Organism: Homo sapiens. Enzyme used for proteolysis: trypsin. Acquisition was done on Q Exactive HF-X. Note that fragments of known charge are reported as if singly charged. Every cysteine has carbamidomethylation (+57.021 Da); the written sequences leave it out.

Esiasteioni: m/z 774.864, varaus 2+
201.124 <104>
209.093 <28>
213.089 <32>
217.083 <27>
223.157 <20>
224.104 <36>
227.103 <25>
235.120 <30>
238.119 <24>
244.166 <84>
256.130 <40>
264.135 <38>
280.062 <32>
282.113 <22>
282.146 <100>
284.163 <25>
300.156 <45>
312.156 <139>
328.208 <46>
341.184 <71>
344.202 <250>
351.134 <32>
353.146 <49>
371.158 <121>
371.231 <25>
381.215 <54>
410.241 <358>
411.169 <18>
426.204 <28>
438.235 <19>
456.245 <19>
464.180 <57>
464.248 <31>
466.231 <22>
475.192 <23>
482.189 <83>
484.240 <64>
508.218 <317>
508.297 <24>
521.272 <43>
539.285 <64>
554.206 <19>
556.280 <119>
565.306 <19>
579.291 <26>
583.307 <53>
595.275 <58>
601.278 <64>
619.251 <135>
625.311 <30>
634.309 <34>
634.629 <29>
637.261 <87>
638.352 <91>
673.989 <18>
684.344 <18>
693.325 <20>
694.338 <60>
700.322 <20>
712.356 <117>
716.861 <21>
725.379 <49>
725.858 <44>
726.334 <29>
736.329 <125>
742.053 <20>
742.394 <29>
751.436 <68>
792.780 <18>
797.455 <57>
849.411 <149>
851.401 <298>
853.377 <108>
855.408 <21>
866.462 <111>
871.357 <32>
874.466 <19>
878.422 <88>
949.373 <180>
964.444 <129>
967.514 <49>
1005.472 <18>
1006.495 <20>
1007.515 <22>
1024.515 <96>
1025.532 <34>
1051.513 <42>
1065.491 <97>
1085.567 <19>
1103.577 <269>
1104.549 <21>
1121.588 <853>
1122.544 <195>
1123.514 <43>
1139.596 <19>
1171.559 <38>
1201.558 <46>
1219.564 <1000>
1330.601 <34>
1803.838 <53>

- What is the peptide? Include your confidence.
  LSEPGTDLVEPS(+79.97)PK
Confidence: confident, 99%

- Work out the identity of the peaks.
  1219.56 -> y11; 1121.59 -> y11-H3PO4; 410.24 -> y4-H3PO4; 508.22 -> y4; 849.41 -> y7; 312.16 -> b3-H2O; 619.25 -> y5-H2O; 964.44 -> y8; 736.33 -> y6; 371.16 -> int. SEPG; 866.46 -> y8-H3PO4; 201.12 -> b2; 1065.49 -> y9; 638.35 -> y6-H3PO4; 637.26 -> y5; 244.17 -> y2; 751.44 -> y7-H3PO4; 484.24 -> b5; 539.29 -> y5-H3PO4; 601.28 -> y11-H2O++; 583.31 -> int. PGTDLV; 967.51 -> y9-H3PO4; 1201.56 -> y11-H2O; 256.13 -> int. PGT; 1330.60 -> y12-H2O; 209.09 -> int. EP-H2O; 217.08 -> int. SE; 227.10 -> int. EP; 238.12 -> int. PGT-H2O; 466.23 -> b5-H2O; 700.32 -> b7; 456.25 -> a5; 411.17 -> y3